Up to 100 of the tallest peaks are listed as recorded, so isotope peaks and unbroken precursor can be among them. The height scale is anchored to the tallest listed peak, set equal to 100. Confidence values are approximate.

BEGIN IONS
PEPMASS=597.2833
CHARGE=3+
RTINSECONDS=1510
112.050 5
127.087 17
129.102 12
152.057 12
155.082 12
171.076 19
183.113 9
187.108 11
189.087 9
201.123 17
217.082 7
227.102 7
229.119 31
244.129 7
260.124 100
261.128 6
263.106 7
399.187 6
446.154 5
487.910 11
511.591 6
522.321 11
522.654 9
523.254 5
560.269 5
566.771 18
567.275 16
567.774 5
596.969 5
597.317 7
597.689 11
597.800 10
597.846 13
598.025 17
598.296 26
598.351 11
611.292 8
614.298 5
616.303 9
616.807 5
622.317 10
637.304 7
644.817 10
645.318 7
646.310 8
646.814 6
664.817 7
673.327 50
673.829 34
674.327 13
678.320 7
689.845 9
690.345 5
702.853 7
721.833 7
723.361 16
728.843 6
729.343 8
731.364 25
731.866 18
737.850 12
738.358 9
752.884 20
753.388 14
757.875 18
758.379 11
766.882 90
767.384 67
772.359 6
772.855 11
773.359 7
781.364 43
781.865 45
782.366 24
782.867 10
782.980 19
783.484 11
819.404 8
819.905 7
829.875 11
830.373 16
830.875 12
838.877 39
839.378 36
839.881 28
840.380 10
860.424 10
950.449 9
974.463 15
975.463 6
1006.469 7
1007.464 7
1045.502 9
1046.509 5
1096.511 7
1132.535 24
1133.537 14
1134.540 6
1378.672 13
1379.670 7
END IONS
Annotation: y6 = 622.32, y7 +T = 723.36, y8 +H = 860.42, y9 +N = 974.46, y10 +A = 1045.50, y10²⁺ = 523.25, y11 +S = 1132.54, y11²⁺ = 566.77, y12²⁺ +V = 616.30, y13²⁺ +G = 644.82, y14²⁺ +G = 673.33, y15²⁺ +E = 737.85, y16²⁺ +S = 781.36, y17²⁺ +D = 838.88, b2 +ID = 229.12, y2-H2O = 189.09, y14-NH3²⁺ = 664.82, y15-H2O²⁺ = 728.84, y16-H2O²⁺ = 772.36, y16-NH3²⁺ = 772.86, y17-H2O²⁺ = 829.88, a2 = 201.12, internal GVS = 244.13, internal ATS = 260.12, internal ATS iso1 = 261.13, y11²⁺ iso1 = 567.28, y11²⁺ iso2 = 567.77, y12²⁺ iso1 = 616.81, y13²⁺ iso1 = 645.32, y14²⁺ iso1 = 673.83, y14²⁺ iso2 = 674.33, y15-H2O²⁺ iso1 = 729.34, y15²⁺ iso1 = 738.36, y16-NH3²⁺ iso1 = 773.36, y16²⁺ iso1 = 781.87, y16²⁺ iso2 = 782.37, y16²⁺ iso3 = 782.87, y17-H2O²⁺ iso1 = 830.37, y17-H2O²⁺ iso2 = 830.88, y17²⁺ iso1 = 839.38, y17²⁺ iso2 = 839.88, y17²⁺ iso3 = 840.38, y9 iso1 = 975.46, y10 iso1 = 1046.51, y11 iso1 = 1133.54, y11 iso2 = 1134.54
Top hit: IDSEGGVSANHTSRATST
ID confidence: firm, 99%
Modifications: none | Precursor error: +2.4 ppm | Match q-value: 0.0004 | Observed mass: 1788.828 Da | Stretches of unproven order: S13-T18

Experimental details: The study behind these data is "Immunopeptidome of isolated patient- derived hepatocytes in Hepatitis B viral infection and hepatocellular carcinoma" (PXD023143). Species sampled: Homo sapiens. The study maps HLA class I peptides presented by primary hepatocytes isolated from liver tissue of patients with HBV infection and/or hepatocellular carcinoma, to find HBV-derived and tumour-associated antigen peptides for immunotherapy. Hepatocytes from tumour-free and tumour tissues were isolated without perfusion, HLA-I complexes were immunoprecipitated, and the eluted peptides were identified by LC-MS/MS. Experimental condition: extract: HLA-I bound peptides (immunoprecipitation). Note that the peptides were measured with no protease digestion. Acquired on Orbitrap Fusion Lumos with HCD.